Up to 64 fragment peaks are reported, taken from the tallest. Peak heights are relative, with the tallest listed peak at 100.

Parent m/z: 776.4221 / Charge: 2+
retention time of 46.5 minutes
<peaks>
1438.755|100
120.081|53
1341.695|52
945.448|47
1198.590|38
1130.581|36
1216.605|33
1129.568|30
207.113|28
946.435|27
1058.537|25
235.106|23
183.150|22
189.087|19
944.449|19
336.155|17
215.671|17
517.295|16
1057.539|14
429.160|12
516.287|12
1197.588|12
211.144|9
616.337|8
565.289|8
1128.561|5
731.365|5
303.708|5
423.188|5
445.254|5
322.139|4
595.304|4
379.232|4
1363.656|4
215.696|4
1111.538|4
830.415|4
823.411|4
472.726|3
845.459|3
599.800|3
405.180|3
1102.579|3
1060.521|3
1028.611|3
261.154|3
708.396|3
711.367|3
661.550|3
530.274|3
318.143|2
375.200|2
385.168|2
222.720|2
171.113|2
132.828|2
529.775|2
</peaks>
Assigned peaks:
mz,ion
261.154,y2
375.200,y3
616.337,y5
731.365,y6
1341.695,y12
1438.755,y13
211.144,b2
595.304,b6
708.396,b7
711.367,y13-NH3^2+
183.150,a2
385.168,internal PDTA
Proposed sequence: LPPDTALLDLQNNK - 99%
Modified residues: none
Elemental formula: C68H114N18O23
Precursor mass error: -0.5 ppm
Matched intensity: 27%
Backbone bonds with an ion: 8 of 13
Source protein: Decorin (DCN, P21793)
Cleavage: one end was not made by the enzyme
Order taken from the database: P3-A6, L10-Q11, N13-K14

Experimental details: Biological source: Bos taurus. Conditions of this sample: material: tendon collagen I; extract: cyanogen bromide then trypsin digest. The protein sample was treated with trypsin for digestion. Mass spectrometer used: Q Exactive HF.